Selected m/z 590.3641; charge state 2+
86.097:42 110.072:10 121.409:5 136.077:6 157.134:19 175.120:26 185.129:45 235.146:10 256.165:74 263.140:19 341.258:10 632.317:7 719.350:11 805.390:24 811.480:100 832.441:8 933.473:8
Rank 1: LAAIPGVAVNVR
ID confidence: highly likely
Mods: none | Precursor mass error: +0.1 ppm | Share of listed intensity explained: 72% | Backbone bonds with an ion: 4 of 11 | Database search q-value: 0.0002 | From protein: RNase adapter RapZ (rapZ, A0ACD4BA81) | Position in protein: 272-283 | Residues whose order the peaks leave open: L1-A2, P5-V11
Marked peaks: L/I immonium (86.10) | a2 (157.13) | y1 (175.12) | b2 (185.13) | b3 (256.17) | y8 (811.48)

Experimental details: The sample comes from Microbacterium sp. Enzymatic digestion was performed using trypsin. Measured on Q Exactive HF.